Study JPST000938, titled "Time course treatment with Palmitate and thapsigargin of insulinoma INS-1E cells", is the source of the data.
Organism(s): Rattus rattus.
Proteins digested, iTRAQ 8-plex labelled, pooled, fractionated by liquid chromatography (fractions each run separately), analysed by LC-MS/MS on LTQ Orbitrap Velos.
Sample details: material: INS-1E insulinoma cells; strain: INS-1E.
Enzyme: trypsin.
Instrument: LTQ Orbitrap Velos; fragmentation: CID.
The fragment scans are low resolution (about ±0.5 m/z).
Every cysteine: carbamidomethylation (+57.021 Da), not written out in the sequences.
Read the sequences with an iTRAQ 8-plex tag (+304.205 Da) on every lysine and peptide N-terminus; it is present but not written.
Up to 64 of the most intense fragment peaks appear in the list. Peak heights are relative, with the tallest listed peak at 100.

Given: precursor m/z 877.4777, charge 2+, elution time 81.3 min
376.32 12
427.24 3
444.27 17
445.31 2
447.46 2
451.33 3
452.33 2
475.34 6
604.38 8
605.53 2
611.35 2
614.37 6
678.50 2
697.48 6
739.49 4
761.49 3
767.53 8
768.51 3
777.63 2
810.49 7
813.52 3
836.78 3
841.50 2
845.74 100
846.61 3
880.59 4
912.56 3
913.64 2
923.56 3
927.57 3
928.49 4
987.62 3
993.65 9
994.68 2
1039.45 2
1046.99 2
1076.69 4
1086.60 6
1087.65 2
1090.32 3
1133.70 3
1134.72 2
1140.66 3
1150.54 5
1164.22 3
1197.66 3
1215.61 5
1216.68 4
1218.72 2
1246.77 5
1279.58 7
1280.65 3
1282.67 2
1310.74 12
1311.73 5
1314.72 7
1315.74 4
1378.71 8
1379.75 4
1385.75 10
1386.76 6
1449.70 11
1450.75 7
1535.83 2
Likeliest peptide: AVEYLLM[Oxidation]GIPGDR
Match confidence: very high, 99%
PTMs: oxidation on M7
Molecular formula: C71[13C]7H128N19[15N]O23S
Monoisotopic mass: 1752.9387 Da
Bonds covered: 9 of 12
Observed mass: 1752.941 Da
Order taken from the database: P10-R13
Annotation:
376.32: b1
427.24: y4-NH3
444.27: y4
445.31: y4 isotope
447.46: a2
475.34: b2
604.38: b3
605.53: b3 isotope
614.37: y6
739.49: a4
761.49: y7
767.53: b4
768.51: b4 isotope
880.59: b5
987.62: y9
993.65: b6
994.68: b6 isotope
1140.66: b7
1150.54: y10
1197.66: b8
1279.58: y11
1280.65: y11 isotope
1310.74: b9
1311.73: b9 isotope
1378.71: y12
1379.75: y12 isotope